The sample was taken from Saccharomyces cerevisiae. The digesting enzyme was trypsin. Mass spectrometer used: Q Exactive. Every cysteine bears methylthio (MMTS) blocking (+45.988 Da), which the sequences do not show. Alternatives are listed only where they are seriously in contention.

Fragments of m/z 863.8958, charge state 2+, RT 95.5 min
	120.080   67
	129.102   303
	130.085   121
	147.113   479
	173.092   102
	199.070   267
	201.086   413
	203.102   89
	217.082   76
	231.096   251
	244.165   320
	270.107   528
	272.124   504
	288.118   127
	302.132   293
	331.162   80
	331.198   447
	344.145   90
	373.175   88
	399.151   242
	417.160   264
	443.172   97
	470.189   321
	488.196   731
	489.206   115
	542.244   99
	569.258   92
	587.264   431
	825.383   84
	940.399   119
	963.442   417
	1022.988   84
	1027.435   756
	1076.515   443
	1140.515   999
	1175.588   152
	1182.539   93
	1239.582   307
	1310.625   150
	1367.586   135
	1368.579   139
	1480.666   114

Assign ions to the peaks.
120.080 is Imm-F; 129.102 is y1-H2O; 130.085 is y1-NH3; 147.113 is y1; 173.092 is int. TA; 199.070 is b2-H2O; 201.086 is int. AE; 217.082 is b2; 244.165 is y2; 270.107 is b3-H2O; 272.124 is int. AEA; 288.118 is b3; 302.132 is int. TAE; 331.198 is y3; 399.151 is b4-H2O; 417.160 is b4; 470.189 is b5-H2O; 488.196 is b5; 569.258 is b6-H2O; 587.264 is b6; 825.383 is y7; 940.399 is y8; 963.442 is y9-CH4SO; 1027.435 is y9; 1076.515 is y10-CH4SO; 1140.515 is y10; 1175.588 is y11-CH4SO; 1239.582 is y11; 1310.625 is y12

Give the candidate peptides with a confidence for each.
DTAEAVISDEM(ox)FASPK
Estimated probability: 0.99

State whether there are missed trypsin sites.
Count: 0.